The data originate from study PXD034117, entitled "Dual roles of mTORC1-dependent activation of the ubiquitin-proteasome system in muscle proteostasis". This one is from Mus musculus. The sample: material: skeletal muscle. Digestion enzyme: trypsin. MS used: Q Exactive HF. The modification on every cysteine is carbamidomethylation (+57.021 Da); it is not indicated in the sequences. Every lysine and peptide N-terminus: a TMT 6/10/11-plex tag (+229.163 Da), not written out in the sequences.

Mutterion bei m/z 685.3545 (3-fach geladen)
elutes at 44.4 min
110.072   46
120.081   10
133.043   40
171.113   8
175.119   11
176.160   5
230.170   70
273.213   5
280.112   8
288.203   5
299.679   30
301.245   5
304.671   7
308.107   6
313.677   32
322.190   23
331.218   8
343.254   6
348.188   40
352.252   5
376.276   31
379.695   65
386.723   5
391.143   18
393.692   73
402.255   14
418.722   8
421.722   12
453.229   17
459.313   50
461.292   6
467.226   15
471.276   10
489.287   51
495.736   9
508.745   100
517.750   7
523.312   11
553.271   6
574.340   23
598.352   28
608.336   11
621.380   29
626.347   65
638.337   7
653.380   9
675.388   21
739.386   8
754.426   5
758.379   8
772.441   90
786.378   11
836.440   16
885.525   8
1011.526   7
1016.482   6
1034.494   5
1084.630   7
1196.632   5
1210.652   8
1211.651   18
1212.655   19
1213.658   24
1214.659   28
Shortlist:
- TASHCFTALPTDM(+15.99)K [99%]
Formula: C83[13C]8H146N20[15N]2O27S2; Monoisotopic mass: 2053.0378 Da; Precursor mass error: +1.9 ppm; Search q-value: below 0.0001; Protein: Nebulin-related-anchoring protein (Nrap, Q80XB4); Protein positions: 894-907; Taxon: Mus musculus; Observed mass: 2053.042 Da; Residues whose order the peaks leave open: none
Ion assignments: 376.276 (y(1)) | 523.312 (y(2)) | 638.337 (y(3)) | 739.386 (y(4)) | 836.440 (y(5)) | 418.722 (y(5)++) | 331.218 (b(1)) | 402.255 (b(2)) | 489.287 (b(3)) | 626.347 (b(4)) | 313.677 (b(4)++) | 786.378 (b(5)) | 393.692 (b(5)++) | 467.226 (b(6)++) | 1034.494 (b(7)) | 517.750 (b(7)++) | 553.271 (b(8)++) | 459.313 (y(2)-CH4SO) | 574.340 (y(3)-CH4SO) | 675.388 (y(4)-CH4SO) | 772.441 (y(5)-CH4SO) | 386.723 (y(5)-CH4SO++) | 885.525 (y(6)-CH4SO) | 471.276 (b(3)-H2O) | 608.336 (b(4)-H2O) | 304.671 (b(4)-H2O++) | 1016.482 (b(7)-H2O) | 508.745 (b(7)-H2O++) | 461.292 (a(3)) | 598.352 (a(4)) | 758.379 (a(5)) | 280.112 (CF-CO internal) | 308.107 (CF internal) | 110.072 (imm H) | 120.081 (imm F) | 133.043 (imm C(cam)) | 230.170 (intact tag)